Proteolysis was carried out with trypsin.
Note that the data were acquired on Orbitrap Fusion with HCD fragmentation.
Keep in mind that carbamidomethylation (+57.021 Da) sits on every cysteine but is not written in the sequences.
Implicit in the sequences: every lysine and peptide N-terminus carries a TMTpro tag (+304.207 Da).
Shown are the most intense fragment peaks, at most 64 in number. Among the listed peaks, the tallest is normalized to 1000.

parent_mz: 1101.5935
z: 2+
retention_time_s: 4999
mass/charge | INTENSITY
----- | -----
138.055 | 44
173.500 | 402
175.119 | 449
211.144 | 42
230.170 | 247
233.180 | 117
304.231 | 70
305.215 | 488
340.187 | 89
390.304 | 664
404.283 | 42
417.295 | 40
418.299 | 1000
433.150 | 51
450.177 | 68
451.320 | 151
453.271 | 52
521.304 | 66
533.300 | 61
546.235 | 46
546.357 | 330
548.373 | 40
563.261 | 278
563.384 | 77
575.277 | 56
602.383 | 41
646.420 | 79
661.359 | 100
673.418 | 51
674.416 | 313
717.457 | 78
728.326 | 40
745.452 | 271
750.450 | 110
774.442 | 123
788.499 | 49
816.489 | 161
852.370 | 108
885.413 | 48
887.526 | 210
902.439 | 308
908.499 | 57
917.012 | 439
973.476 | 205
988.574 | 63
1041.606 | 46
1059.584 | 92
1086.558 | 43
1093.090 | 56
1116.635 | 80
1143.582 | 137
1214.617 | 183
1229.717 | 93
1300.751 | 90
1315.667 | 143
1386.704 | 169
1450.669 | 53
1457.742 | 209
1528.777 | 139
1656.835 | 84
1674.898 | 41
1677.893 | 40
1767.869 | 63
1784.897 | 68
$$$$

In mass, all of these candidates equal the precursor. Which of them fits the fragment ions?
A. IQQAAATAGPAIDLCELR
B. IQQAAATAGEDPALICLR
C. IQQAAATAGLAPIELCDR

C, namely IQQAAATAGLAPIELCDR.

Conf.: 99%
Annotation:
175.119	y1
211.144	int PI
305.215	tag ion
340.187	int PIE
390.304	a1
418.299	b1
433.150	y3-NH3
450.177	y3
453.271	int PIEL
546.235	y4-NH3
546.357	b2
563.261	y4
646.420	a3
674.416	b3
717.457	a4
728.326	int PIELCD
745.452	b4
788.499	a5
816.489	b5
885.413	y7-NH3
887.526	b6
902.439	y7
973.476	y8
988.574	b7
1041.606	b8-H2O
1086.558	y9
1093.090	parent-NH3++
1116.635	b9
1143.582	y10
1214.617	y11
1229.717	b10
1300.751	b11
1315.667	y12
1386.704	y13
1457.742	y14
1528.777	y15
1656.835	y16
1767.869	y17-NH3
1784.897	y17